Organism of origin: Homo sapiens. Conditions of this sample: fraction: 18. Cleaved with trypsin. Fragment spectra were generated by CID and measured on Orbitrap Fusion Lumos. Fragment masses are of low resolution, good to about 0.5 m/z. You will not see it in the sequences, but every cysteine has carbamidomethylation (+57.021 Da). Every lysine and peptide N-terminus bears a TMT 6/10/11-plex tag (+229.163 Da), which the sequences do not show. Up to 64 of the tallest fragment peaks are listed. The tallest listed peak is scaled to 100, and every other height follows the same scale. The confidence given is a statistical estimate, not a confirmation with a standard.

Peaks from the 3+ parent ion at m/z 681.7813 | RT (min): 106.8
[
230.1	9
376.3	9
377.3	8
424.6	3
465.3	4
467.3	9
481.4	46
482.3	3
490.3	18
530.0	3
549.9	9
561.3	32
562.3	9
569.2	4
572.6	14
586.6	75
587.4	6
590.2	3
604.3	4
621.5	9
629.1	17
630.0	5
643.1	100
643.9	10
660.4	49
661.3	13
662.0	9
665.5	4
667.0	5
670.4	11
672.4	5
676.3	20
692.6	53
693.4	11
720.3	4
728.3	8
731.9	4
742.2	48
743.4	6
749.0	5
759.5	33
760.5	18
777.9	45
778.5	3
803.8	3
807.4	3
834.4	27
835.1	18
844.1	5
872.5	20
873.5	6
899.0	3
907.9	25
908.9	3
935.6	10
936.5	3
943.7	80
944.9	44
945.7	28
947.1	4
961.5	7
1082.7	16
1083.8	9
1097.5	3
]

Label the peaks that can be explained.
- 376.3: y1+
- 561.3: y3+
- 660.4: y4+
- 759.5: y5+
- 872.5: y6+
- 1082.7: y8+
- 377.3: b1+
- 604.3: b3+
- 961.5: b4+
- 481.4: b4++
- 530.0: b5++
- 586.6: b6++
- 643.1: b7++
- 692.6: b8++
- 742.2: b9++
- 943.7: b4-H2O+
- 490.3: y2+ or b2+
- 777.9: y10++ or b10++
- 834.4: y11++ or b11++
- 562.3: y3+ iso1
- 661.3: y4+ iso1
- 760.5: y5+ iso1
- 873.5: y6+ iso1
- 1083.8: y8+ iso1

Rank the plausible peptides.
FINKPLIVVANK
Certainty: almost certain, 99%

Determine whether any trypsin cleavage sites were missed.
Zero.